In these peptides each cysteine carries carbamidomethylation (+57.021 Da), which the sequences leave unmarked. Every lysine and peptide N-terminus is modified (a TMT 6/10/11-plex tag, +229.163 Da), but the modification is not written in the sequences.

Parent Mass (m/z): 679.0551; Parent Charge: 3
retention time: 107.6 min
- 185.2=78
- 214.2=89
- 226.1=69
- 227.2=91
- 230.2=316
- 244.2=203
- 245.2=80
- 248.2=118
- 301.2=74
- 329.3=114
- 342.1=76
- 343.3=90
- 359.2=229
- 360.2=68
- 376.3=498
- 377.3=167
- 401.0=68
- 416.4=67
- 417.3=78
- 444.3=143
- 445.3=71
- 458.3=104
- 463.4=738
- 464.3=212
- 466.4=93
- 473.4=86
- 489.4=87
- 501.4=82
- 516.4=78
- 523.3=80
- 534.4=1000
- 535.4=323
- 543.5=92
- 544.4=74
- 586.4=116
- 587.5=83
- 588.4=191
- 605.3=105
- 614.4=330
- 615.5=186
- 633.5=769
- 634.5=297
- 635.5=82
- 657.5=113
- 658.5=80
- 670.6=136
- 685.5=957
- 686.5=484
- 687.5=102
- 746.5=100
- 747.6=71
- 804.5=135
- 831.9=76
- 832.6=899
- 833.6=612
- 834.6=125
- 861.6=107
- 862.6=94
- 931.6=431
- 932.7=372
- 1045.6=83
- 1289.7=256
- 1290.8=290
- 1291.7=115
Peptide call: VDGLAFVNEDIVASK
Probability correct: 0.99
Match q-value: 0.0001
Taxon: Homo sapiens
Measured neutral mass: 2034.143 Da
Residues whose order the peaks leave open: none
Fragment annotation: {"301.2": "a1", "329.3": "b1", "343.3": "b5 2+", "359.2": "y1-NH3", "360.2": "y1-NH3 isotope", "376.3": "y1", "377.3": "y1 isotope", "416.4": "a2", "444.3": "b2", "463.4": "y2", "464.3": "y2 isotope", "466.4": "b7 2+", "473.4": "a3", "501.4": "b3", "516.4": "y3-H2O", "523.3": "b8 2+", "534.4": "y3", "535.4": "y3 isotope", "586.4": "a4", "614.4": "b4", "633.5": "y4", "634.5": "y4 isotope", "657.5": "a5", "685.5": "b5", "686.5": "b5 isotope", "746.5": "y5", "804.5": "a6", "832.6": "b6", "833.6": "b6 isotope", "861.6": "y6", "931.6": "b7", "1045.6": "b8", "1289.7": "b10"}

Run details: The origin of the sample is Homo sapiens. The protease used was trypsin. These are HCD spectra acquired on Orbitrap Fusion. Fragments were measured at unit resolution, so match them within 0.5 m/z.